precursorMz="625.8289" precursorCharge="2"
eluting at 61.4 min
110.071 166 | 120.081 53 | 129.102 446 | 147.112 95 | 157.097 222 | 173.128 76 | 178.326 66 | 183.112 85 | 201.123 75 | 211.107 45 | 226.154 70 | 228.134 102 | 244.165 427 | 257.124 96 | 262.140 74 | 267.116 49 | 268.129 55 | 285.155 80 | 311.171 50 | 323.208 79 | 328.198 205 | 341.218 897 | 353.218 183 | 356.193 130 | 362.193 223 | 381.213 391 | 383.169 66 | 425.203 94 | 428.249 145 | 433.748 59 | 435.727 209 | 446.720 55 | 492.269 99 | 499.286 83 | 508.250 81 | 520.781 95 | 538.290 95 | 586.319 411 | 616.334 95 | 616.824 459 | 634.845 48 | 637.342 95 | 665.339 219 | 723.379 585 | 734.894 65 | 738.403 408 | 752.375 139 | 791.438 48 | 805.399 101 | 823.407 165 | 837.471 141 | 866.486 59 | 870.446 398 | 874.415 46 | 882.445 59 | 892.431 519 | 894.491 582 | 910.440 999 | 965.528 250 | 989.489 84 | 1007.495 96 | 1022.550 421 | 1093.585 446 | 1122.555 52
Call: LN(-17.03)GLFHSASPPK
Chance of being right: 0.70
Close rivals: none found
Neutral mass: 1249.643 Da
Annotation: {"H immonium": 110.07, "F immonium": 120.08, "y1-H2O": 129.10, "y1": 147.11, "a2": 183.11, "b2": 211.11, "y2-H2O": 226.15, "y2": 244.17, "b3": 268.13, "y3-H2O": 323.21, "y3": 341.22, "a4": 353.22, "y7^2": 362.19, "b4": 381.21, "HSAS internal": 383.17, "y4": 428.25, "y8^2": 435.73, "b9-H2O^2": 446.72, "y9^2": 492.27, "y5": 499.29, "y10^2": 520.78, "y6": 586.32, "parent-H2O^2": 616.82, "a6": 637.34, "b6": 665.34, "y7": 723.38, "b7": 752.38, "b8-H2O": 805.40, "b8": 823.41, "y8": 870.45, "a9": 882.45, "b9-H2O": 892.43, "b9": 910.44, "y9-H2O": 965.53, "b10-H2O": 989.49, "b10": 1007.50, "y10-H2O": 1022.55}

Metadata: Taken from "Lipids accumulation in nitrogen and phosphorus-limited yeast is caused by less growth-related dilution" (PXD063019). The study covers Yarrowia lipolytica and Rhodotorula toruloides. Sample details: strain: IFO0880; material: cells; method: label-free data-dependent acquisition, Orbitrap Fusion Lumos. For digestion, trypsin was used. MS/MS fragmentation: HCD.